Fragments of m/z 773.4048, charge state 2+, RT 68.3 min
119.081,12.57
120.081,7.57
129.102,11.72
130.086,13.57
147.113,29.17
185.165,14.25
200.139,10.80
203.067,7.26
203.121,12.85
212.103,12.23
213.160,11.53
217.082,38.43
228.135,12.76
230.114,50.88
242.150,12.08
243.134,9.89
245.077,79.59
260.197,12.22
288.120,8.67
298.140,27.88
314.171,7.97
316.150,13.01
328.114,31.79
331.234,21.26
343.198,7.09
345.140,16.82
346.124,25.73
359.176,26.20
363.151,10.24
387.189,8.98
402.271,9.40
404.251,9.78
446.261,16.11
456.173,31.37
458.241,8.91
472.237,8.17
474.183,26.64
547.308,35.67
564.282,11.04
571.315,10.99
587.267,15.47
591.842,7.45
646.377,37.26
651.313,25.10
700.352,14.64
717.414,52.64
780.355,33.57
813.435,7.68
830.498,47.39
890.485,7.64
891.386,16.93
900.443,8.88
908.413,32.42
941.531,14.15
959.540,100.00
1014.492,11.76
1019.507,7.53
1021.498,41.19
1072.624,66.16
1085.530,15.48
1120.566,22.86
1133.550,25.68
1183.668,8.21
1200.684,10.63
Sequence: DETQIELAVTDAIK - near certain, 99%
Modifications: none | Formula: C66H112N16O26 | Calculated mass: 1544.7934 Da | Error: +1.1 ppm | Bond coverage: 12 of 13 | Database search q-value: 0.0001 | Species: Dehalobacter restrictus | Neutral mass: 1544.795 Da
Peak assignments: 147.11 y1; 260.20 y2; 331.23 y3; 446.26 y4; 547.31 y5; 646.38 y6; 717.41 y7; 830.50 y8; 959.54 y9; 1072.62 y10; 1200.68 y11; 245.08 b2; 346.12 b3; 474.18 b4; 587.27 b5; 129.10 y1-H2O; 130.09 y1-NH3; 941.53 y9-H2O; 591.84 y11-H2O++; 328.11 b3-H2O; 456.17 b4-H2O; 217.08 a2; 212.10 internal TQ-H2O; 230.11 internal TQ; 242.15 internal QI; 243.13 internal IE; 288.12 internal TDA; 298.14 internal VTD-H2O; 314.17 internal ELA; 316.15 internal VTD; 343.20 internal TQI; 387.19 internal AVTD; 472.24 internal ETQI
Looks chimeric with: VMQVIEEAGGAIVLQESC(+57.02)SGIK (3+, m/z 773.39): 359.18 b3; 404.25 y4; 458.24 b4; 564.28 y5; 651.31 y6; 780.36 y7; 900.44 b8; 908.41 y8; 1014.49 b10; 1021.50 y9; 1085.53 b11; 1120.57 y10

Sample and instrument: Organism(s): Dehalobacter restrictus. Digested with trypsin. Mass spectrometer Orbitrap Exploris 480, fragmentation HCD.